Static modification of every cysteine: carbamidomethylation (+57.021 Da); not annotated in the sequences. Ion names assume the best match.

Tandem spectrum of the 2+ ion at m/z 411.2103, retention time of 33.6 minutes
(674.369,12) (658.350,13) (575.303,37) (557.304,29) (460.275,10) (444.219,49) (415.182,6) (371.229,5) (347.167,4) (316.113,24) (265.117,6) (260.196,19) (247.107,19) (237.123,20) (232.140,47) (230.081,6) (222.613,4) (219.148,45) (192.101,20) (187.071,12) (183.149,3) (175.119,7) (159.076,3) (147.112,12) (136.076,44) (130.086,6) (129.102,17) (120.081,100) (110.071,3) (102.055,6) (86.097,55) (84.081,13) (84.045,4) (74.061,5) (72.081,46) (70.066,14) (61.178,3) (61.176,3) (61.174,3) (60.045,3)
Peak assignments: 175.119 [y_1], 232.140 [y_2], 347.167 [y_3], 444.219 [y_4], 222.613 [y_4^2], 557.304 [y_5], 658.350 [y_6], 265.117 [b_2], 247.107 [b_2-18], 237.123 [a_2], 70.066 [Imm-P], 74.061 [Imm-T], 86.097 [Imm-L/I], 136.076 [Imm-Y]
Putative peptide: YTLPDGR
Probability correct: 0.99
Mods: none; Chemical formula: C36H56N10O12; Calculated mass: 820.4079 Da; Precursor mass error: -2.3 ppm; Intensity explained: 43%; Cleavages seen: 6 of 6; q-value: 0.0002; From protein: Actin-related protein 2 (A0A3Q0KJS3); Residues: 246-252; Organism: Schistosoma mansoni; Precursor neutral mass: 820.406 Da

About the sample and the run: The origin of the sample is Schistosoma mansoni. Reanalysis of shotgun proteomics data from dissected esophageal fragments of adult Schistosoma mansoni worms, aimed at characterising esophageal gland proteins (such as MEG proteins) as potential vaccine antigens. The original design compared esophageal fragments with the posterior male body as a reference proteome. Recorded for this sample: material: esophageal fragment of adult worm; time: adult, 45 days after mouse infection. Peptides were produced with trypsin as the protease. Mass spectrometer used: Q Exactive HF.